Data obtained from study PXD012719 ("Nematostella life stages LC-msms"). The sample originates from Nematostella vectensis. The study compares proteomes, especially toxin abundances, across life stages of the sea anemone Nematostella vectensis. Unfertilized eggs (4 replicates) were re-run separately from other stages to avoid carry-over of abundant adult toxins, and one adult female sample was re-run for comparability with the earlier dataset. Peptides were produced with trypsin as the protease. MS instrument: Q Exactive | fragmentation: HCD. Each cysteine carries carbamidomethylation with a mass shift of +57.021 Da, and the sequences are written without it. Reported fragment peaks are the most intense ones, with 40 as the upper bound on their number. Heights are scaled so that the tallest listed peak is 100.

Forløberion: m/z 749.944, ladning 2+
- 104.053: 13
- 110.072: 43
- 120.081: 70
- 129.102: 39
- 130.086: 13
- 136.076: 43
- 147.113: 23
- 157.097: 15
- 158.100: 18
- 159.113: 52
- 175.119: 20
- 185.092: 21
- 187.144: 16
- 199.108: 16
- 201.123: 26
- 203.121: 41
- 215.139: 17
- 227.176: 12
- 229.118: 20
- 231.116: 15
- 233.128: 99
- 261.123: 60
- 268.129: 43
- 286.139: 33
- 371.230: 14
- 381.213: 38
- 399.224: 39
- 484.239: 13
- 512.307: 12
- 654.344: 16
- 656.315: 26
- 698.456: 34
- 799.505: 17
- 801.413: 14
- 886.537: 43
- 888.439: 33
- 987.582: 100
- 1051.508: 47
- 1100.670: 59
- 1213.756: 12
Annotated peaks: [(175.119, "y1 +R"), (698.456, "y6"), (799.505, "y7 +T"), (886.537, "y8 +S"), (987.582, "y9 +T"), (1100.670, "y10 +L"), (1213.756, "y11 +L"), (185.092, "b2 +SP"), (286.139, "b3 +T"), (399.224, "b4 +L"), (512.307, "b5 +L"), (268.129, "b3-H2O"), (381.213, "b4-H2O"), (157.097, "a2"), (371.230, "a4")]
Suggested sequence: SPTLLTSTPLILSR
Estimated probability: 99%
Not ruled out: nothing close
PTMs: none
Elemental formula: C67H119N17O21
Theoretical neutral mass: 1497.8766 Da
Bond coverage: 8 of 13
Order taken from the database: S1-P2, P9-S13
Likely interfering peptide: SVPYYSFGLSYSK, charge 2, m/z 749.37; its peaks: y1 147.113, y4 484.239, y6 654.344, y7 801.413, y9 1051.508